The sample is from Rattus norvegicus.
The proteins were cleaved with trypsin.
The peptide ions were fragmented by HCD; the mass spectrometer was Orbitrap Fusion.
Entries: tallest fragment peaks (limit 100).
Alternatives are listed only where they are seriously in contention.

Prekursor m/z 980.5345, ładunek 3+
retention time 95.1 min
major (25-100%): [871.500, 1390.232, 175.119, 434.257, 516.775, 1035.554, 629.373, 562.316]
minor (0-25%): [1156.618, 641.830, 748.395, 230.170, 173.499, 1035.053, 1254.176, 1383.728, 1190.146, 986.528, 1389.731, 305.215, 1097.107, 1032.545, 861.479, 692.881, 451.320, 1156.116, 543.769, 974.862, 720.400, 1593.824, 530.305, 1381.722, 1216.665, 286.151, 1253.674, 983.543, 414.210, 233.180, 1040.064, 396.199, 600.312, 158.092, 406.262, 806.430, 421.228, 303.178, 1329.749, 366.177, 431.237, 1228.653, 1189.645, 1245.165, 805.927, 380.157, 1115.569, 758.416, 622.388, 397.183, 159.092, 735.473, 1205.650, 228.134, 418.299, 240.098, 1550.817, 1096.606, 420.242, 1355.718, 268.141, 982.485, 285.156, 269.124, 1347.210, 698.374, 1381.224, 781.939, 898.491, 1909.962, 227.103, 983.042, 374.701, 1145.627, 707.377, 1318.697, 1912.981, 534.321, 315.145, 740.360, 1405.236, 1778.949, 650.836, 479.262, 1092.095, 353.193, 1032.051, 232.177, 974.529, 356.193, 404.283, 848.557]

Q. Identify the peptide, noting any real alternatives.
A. [TMTpro]-EQWLNGLALPERLEDLEVVQQR - confident, 99%

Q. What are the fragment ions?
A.
- y1-17, 158.092
- imm W, 159.092
- y1, 175.119
- internal PE, 227.103
- internal LN, 228.134
- internal LNG, 285.156
- y2-17, 286.151
- y2, 303.178
- tag ion, 305.215
- internal QW, 315.145
- internal VQQ, 356.193
- a1, 406.262
- y3-17, 414.210
- y3, 431.237
- b1, 434.257
- y4, 530.305
- a2, 534.321
- b2, 562.316
- y5, 629.373
- y11^2+, 692.881
- a3, 720.400
- internal PERLED, 740.360
- b3, 748.395
- y6, 758.416
- y13^2+, 805.927
- y13^2+ M+1, 806.430
- b4, 861.479
- y7, 871.500
- parent-18^3+, 974.529
- parent-17^3+, 974.862
- y17^2+, 983.042
- y17^2+ M+1, 983.543
- y8, 986.528
- b6, 1032.545
- b15^2+, 1035.053
- b15^2+ M+1, 1035.554
- y18^2+, 1040.064
- y19^2+, 1096.606
- y19^2+ M+1, 1097.107
- y9, 1115.569
- b7, 1145.627
- b17^2+, 1156.116
- b17^2+ M+1, 1156.618
- y20^2+, 1189.645
- y20^2+ M+1, 1190.146
- b18^2+, 1205.650
- b8, 1216.665
- y10, 1228.653
- y21-17^2+, 1245.165
- y21^2+, 1253.674
- y21^2+ M+1, 1254.176
- b9, 1329.749
- y13-17, 1593.824